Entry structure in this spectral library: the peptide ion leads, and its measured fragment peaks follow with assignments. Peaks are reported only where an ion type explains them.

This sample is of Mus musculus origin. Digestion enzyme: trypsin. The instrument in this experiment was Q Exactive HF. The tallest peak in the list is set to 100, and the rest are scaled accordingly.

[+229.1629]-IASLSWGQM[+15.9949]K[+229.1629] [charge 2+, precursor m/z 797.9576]
230.170	100	tag ion
315.259	19	a1
343.254	21	b1
376.276	20	y1
414.292	12	b2
459.313	8	y2-CH4SO
501.324	16	b3
596.399	4	b4-H2O
614.407	7	b4
644.395	11	y4-CH4SO
701.440	10	b5
765.959	9	p-CH4SO(2+)
766.459	13	p-CH4SO(2+) iso1
830.476	5	y5-CH4SO
917.507	7	y6-CH4SO
Probability correct: 99%

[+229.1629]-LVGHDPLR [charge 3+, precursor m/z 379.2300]
110.072	100	imm(H)
112.087	2	imm(R-NH3)
157.097	2	int. VG
158.093	5	y1-NH3
167.093	3	int. GH-CO
175.119	32	y1
183.149	11	int. PL-CO
193.132	2	y3(2+)
195.088	2	int. GH
211.145	4	int. PL
230.170	37	tag ion
253.093	4	int. HD
271.177	4	y2-NH3
288.203	5	y2
310.115	2	int. GHD
315.260	16	a1
343.255	31	b1
367.245	3	y3-H2O
368.229	6	y3-NH3
376.219	2	b5(2+)
385.256	49	y3
414.328	6	a2
442.323	21	b2
471.350	2	a3
499.345	50	b3
500.284	3	y4
Probability correct: 90%

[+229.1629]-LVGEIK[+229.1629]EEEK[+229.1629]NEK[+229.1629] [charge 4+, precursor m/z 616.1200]
102.055	5	imm(E)
230.170	100	tag ion
315.260	13	a1
343.254	22	b1
376.276	33	y1
442.323	7	b2
488.813	5	y4(2+)
505.317	6	y2
619.364	6	y3
628.388	14	b4
707.079	6	y12(3+)
Probability correct: 90%

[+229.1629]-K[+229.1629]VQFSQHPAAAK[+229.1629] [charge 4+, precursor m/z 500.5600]
110.072	66	imm(H)
230.170	100	tag ion
376.276	35	y1
407.782	17	b3(2+)
447.313	12	y2
481.316	15	b4(2+)
518.351	25	y3
524.832	15	b5(2+)
588.861	13	b6(2+)
589.392	20	y4
686.441	12	y5
Probability correct: 99%